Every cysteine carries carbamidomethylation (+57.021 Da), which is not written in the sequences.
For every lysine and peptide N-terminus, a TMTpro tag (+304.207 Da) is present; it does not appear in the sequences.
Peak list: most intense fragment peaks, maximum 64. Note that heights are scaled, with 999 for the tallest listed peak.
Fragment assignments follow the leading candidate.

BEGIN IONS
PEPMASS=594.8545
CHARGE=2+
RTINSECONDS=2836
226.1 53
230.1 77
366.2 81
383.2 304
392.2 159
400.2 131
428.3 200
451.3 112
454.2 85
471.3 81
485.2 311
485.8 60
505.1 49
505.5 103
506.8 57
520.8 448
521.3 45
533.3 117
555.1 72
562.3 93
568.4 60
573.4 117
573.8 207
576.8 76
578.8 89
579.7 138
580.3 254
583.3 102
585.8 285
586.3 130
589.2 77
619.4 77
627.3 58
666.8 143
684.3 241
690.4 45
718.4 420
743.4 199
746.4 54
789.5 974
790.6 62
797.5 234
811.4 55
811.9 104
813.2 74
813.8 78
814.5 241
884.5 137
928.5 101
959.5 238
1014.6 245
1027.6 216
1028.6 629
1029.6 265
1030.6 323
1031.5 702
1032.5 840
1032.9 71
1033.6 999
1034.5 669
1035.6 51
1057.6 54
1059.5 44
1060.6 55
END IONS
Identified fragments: 400.2 = y(3) +PQR, 471.3 = y(4) +A, 627.3 = y(6) +GV, 684.3 = y(7) +G, 797.5 = y(8) +L, 392.2 = b(1) +S, 505.5 = b(2) +L, 562.3 = b(3) +G, 619.4 = b(4) +G, 718.4 = b(5) +V, 789.5 = b(6) +A, 1014.6 = b(8) +PQ, 383.2 = y(3)-NH3, 454.2 = y(4)-NH3, 690.4 = a(5), 585.8 = p-H2O++, 790.6 = b(6) isotope
Best match: SLGGVAPQR [99%]
Error: -0.2 ppm; Matched intensity: 28%; Bonds covered: 7 of 8; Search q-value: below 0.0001; Taxon: Streptomyces formicae; Observed mass: 1187.694 Da

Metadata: Source species: Streptomyces formicae. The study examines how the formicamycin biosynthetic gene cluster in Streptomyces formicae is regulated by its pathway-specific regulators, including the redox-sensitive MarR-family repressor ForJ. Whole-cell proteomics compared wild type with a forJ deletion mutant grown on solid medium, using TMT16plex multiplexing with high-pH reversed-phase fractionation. Sample conditions: material: whole-cell biomass; medium: SFM agar; time: 5 days growth. Protein digestion was performed with trypsin. Data were collected with CID fragmentation on Orbitrap Eclipse. Expect fragment mass errors of up to 0.5 m/z.